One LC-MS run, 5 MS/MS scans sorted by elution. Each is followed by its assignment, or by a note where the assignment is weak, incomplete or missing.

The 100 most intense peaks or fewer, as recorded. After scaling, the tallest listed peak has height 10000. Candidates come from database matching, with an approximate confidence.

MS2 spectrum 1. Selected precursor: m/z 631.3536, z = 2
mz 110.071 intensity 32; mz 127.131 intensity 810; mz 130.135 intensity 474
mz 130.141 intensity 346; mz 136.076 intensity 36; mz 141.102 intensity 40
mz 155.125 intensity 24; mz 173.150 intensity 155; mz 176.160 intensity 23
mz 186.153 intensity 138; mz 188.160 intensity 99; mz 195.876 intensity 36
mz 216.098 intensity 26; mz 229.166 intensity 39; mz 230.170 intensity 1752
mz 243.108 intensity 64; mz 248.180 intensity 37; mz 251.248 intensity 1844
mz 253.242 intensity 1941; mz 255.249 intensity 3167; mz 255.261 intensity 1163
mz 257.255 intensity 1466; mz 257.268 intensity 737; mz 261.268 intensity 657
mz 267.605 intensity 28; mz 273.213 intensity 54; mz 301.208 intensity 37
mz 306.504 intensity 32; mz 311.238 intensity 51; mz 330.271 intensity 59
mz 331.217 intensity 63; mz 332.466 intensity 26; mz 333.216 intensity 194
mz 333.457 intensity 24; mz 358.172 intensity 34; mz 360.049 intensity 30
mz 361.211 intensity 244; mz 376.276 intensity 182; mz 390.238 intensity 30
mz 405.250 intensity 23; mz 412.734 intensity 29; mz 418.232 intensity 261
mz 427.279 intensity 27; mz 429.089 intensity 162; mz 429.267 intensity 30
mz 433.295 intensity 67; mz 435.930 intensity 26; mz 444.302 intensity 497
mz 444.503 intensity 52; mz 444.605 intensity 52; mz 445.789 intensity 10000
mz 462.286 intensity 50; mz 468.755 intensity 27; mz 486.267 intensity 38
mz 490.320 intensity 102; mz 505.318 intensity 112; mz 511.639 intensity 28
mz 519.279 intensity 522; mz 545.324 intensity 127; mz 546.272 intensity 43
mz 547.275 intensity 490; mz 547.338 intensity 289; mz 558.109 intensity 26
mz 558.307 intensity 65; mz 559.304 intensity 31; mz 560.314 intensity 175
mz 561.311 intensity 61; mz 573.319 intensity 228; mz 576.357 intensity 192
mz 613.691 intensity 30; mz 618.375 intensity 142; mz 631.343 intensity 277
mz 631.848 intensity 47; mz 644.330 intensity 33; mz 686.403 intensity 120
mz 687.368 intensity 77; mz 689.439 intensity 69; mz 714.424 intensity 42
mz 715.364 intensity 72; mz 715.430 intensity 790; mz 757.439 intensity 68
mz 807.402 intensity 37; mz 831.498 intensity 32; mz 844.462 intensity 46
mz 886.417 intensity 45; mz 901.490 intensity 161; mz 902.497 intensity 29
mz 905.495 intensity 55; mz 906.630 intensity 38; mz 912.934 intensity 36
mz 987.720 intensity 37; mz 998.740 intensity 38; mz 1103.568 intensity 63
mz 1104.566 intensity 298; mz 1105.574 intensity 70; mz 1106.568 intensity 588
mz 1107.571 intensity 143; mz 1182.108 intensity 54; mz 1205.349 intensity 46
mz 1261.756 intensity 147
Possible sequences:
1. (+229.16)-MGEPAGGGK(+229.16) (90%)
Elemental formula: C48[13C]8H94N12[15N]2O16S
Peak annotations: reporter ion (127.131); reporter ion (130.135); reporter ion (130.141); whole tag (230.170); a1 (333.216); b1 (361.211); y1 (376.276); a2 (390.238); b2 (418.232); y2 (433.295); y3 (490.320); a3 (519.279); b3 (547.275); y4 (547.338); y5 (618.375); b4 (644.330); a5 (687.368); b5 (715.364); y6 (715.430); y8 (901.490); y8 isotope (902.497)

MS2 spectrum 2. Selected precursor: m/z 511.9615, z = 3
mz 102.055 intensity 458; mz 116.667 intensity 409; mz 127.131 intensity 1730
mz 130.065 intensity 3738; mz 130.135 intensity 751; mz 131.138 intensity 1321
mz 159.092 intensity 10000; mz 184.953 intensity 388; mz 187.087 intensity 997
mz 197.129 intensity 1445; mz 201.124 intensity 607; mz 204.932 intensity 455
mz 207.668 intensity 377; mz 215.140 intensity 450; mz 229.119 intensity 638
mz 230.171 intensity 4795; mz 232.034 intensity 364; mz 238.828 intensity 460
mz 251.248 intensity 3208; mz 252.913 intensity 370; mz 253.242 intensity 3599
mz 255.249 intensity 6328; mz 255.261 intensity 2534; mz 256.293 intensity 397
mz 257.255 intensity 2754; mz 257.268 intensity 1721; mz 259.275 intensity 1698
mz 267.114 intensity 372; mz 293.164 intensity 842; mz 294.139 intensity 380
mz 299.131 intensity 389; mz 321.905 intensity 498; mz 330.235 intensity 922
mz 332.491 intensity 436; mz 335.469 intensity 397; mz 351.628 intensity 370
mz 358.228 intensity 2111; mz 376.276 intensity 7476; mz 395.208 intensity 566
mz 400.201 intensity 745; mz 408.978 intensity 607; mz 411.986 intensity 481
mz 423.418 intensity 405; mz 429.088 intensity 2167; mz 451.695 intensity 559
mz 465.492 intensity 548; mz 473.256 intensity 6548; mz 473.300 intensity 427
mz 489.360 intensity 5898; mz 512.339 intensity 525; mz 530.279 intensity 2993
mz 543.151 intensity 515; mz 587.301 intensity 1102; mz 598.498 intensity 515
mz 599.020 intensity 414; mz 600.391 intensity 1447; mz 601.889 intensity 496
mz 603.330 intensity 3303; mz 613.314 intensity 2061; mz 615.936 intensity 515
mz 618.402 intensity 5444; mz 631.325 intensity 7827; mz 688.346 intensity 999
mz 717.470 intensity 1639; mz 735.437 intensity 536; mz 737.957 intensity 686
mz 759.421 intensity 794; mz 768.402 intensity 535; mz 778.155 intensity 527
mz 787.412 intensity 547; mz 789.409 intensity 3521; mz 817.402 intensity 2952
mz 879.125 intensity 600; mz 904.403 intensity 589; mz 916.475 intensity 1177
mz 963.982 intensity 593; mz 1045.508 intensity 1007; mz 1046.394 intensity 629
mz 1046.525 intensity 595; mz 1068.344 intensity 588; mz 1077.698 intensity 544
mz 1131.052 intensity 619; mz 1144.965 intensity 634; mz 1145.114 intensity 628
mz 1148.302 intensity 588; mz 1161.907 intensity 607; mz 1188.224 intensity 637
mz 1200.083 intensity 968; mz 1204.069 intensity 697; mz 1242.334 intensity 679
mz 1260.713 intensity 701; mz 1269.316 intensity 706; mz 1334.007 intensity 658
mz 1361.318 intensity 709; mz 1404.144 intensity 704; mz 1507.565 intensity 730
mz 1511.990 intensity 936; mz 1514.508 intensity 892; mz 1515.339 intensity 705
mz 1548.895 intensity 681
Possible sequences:
1. (+229.16)-QN(+0.98)GTWVELK(+229.16) (99%)
Elemental formula: C64[13C]8H114N14[15N]2O20
Peak annotations: immonium E (102.055); reporter ion (127.131); reporter ion (130.135); reporter ion (131.138); immonium W (159.092); internal VE-CO (201.124); internal VE (229.119); whole tag (230.171); a1 (330.235); b1 (358.228); y1 (376.276); b2 (473.256); y2 (489.360); b3 (530.279); y3-H2O (600.391); a4 (603.330); b4-H2O (613.314); y3 (618.402); b4 (631.325); y4 (717.470); a5 (789.409); b5 (817.402); b6 (916.475); b7 (1045.508)

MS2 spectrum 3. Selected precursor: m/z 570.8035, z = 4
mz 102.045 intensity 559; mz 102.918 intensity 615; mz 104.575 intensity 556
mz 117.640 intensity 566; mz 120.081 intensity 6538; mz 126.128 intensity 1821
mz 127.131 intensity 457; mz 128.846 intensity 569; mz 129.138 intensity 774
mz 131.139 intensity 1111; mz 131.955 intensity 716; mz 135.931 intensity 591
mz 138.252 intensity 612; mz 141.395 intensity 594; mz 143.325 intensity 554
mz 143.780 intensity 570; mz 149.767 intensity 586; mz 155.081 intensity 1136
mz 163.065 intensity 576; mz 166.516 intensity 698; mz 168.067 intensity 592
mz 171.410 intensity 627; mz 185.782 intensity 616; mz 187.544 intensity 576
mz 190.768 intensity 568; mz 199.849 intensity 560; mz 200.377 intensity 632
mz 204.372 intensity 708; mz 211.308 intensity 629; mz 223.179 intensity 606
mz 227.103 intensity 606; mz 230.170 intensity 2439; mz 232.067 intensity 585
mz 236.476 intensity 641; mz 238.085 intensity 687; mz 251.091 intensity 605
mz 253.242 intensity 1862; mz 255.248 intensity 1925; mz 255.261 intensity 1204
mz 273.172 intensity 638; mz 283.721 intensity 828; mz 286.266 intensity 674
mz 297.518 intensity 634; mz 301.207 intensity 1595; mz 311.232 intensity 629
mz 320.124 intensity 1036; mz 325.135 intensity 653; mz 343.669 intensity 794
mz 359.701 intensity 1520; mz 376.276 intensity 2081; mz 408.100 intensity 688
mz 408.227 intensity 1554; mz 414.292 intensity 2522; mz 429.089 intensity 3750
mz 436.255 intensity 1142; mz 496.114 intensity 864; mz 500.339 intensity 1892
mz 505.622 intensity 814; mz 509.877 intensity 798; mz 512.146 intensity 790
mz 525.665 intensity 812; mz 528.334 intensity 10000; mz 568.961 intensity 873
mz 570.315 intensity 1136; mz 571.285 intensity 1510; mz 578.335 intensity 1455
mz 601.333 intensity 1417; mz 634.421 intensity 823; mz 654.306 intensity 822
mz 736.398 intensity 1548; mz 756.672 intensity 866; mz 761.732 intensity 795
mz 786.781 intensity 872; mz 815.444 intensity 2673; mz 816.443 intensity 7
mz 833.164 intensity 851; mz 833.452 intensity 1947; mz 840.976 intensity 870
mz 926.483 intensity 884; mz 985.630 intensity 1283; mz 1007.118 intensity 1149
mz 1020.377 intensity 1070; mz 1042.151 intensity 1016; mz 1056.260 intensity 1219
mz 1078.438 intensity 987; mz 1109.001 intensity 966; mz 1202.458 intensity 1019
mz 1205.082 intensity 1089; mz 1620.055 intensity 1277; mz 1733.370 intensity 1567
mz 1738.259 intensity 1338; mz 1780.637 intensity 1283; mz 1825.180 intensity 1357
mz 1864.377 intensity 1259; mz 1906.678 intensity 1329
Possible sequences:
1. (+229.16)-AINPEN(+0.98)GFFGVAPGTSDK(+229.16) (75%)
Peak annotations: immonium F (120.081); reporter ion (126.128); reporter ion (127.131); reporter ion (129.138); reporter ion (131.139); whole tag (230.170); b1 (301.207); internal N(+0.98)GF (320.124); y5-H2O^2+ (359.701); y1 (376.276); y6-H2O^2+ (408.227); b2 (414.292); a3 (500.339); b3 (528.334); y3 (578.335); y5 (736.398); y6-H2O (815.444); y6-H2O isotope (816.443); y6 (833.452); b7 (926.483)

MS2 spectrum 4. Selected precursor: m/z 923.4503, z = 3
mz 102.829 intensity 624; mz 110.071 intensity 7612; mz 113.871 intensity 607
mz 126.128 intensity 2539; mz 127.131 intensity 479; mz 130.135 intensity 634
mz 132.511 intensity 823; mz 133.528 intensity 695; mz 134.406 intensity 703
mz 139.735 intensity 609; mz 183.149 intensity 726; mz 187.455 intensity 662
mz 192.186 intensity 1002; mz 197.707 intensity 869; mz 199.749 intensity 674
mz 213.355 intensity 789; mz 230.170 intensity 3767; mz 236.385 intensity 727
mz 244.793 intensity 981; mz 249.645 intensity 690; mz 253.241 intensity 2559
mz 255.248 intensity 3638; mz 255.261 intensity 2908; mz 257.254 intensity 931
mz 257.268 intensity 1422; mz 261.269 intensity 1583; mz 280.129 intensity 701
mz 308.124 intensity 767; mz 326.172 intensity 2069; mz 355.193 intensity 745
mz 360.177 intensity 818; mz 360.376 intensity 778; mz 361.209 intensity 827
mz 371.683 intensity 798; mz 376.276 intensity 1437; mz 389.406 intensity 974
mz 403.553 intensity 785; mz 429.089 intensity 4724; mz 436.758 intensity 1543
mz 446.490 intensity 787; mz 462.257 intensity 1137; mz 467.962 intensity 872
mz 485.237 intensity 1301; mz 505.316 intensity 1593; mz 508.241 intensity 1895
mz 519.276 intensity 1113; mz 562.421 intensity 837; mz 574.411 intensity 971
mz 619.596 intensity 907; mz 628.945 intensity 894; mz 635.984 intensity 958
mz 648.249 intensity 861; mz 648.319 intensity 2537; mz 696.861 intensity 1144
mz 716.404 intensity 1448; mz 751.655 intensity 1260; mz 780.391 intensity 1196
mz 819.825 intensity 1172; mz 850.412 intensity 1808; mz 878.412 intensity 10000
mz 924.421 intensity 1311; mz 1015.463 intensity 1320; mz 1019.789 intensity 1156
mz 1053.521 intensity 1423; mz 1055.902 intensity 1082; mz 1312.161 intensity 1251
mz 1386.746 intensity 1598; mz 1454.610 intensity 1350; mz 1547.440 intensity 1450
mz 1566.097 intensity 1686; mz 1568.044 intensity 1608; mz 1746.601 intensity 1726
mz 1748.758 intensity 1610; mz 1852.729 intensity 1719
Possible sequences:
1. (+229.16)-MTGETEHLPLDFN(+0.98)GMC(+57.02)SLEK(+229.16) (80%)
Peak annotations: immonium H (110.071); reporter ion (126.128); reporter ion (127.131); reporter ion (130.135); whole tag (230.170); internal PLD (326.172); b1 (361.209); y1 (376.276); b2 (462.257); y2 (505.316); b7^2+ (508.241); b3 (519.276); b4 (648.319); a6 (850.412); b6 (878.412); b7 (1015.463); y7 (1053.521)

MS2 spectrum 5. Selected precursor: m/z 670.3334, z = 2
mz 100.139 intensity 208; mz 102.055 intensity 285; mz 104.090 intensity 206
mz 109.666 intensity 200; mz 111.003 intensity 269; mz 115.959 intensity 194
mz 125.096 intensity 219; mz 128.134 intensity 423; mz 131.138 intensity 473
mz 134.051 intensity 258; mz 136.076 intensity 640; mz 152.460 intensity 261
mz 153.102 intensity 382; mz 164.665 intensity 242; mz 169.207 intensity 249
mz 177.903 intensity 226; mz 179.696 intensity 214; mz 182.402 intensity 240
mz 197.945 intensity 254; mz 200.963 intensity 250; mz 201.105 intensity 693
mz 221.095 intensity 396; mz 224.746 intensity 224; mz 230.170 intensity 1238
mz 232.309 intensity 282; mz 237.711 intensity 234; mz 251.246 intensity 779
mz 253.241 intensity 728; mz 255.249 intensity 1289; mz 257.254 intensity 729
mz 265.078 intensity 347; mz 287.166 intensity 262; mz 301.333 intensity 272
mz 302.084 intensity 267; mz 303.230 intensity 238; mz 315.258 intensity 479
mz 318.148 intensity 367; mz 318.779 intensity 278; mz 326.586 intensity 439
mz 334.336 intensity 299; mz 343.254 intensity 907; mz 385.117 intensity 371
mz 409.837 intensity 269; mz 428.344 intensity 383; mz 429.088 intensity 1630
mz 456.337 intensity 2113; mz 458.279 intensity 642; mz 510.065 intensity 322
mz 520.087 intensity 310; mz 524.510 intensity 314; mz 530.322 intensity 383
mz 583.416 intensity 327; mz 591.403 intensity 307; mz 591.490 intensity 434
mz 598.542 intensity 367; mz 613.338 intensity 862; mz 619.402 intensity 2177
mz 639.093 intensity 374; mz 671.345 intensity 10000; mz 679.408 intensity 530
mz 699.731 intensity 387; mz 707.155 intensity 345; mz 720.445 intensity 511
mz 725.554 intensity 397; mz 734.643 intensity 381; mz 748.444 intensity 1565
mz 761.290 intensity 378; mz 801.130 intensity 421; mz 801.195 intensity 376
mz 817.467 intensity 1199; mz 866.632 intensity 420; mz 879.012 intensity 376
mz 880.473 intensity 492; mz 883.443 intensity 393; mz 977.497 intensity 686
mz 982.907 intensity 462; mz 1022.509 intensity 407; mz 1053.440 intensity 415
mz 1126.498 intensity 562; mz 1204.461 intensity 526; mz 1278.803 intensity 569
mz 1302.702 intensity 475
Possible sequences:
1. (+229.16)-LLYEC(+57.02)NPMA (98%)
Elemental formula: C56[13C]4H95N12[15N]O17S2
Peak annotations: immonium E (102.055); reporter ion (128.134); reporter ion (131.138); immonium Y (136.076); y2 (221.095); whole tag (230.170); a1 (315.258); y3 (318.148); b1 (343.254); a2 (428.344); b2 (456.337); a3 (591.403); b3 (619.402); a4 (720.445); b4 (748.444); b6 (1022.509)

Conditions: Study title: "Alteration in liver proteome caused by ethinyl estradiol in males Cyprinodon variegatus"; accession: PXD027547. Organism(s): Cyprinodon variegatus. Experimental condition: run type: fraction series; material: liver; sex: male; TMT mix: 5 ethinyl estradiol 100 ng/L pools and 5 solvent control (DMSO) pools; time: 7 days exposure. Protease used: trypsin. Data were collected on LTQ Orbitrap Elite.